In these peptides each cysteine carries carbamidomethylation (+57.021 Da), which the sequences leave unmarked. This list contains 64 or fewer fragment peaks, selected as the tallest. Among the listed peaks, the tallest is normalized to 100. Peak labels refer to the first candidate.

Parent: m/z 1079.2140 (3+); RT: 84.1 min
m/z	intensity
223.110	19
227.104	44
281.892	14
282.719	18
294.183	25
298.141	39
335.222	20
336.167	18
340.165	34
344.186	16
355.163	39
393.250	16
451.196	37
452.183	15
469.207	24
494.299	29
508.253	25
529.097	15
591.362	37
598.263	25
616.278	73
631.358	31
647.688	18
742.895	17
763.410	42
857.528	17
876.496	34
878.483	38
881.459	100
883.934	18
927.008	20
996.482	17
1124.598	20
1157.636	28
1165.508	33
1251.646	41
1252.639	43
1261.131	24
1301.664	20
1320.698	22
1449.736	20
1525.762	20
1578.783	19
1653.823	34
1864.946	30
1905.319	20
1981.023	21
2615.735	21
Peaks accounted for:
y2	294.18
y3	393.25
y4	494.30
y5	631.36
y7	857.53
y10	1157.64
y11	1320.70
y12	1449.74
y13	1578.78
y22++	1261.13
b2	227.10
b3	298.14
b4	355.16
b5	469.21
b6	616.28
y23-H2O++	1301.66
b5-H2O	451.20
b5-NH3	452.18
b6-H2O	598.26
int(PAGN)	340.17
int(TLE)	344.19
First choice: [+27.9949]-TPAGNFVTLEEGKGDLEEYGQDLLHTVFK [90%]
Elemental formula: C145H219N35O49 | Backbone bonds with an ion: 15 of 28 | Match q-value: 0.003 | From protein: Nicotinamide phosphoribosyltransferase (NAMPT, P43490) | Residues: 435-463 | Measured neutral mass: 3234.620 Da

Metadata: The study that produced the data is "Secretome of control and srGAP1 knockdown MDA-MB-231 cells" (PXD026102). The sample is from Homo sapiens. The sample: strain: MDA-MB-231; material: conditioned medium (secretome); health: breast cancer; time: 48 h conditioning. Digestion: trypsin. Instrument | Q Exactive HF.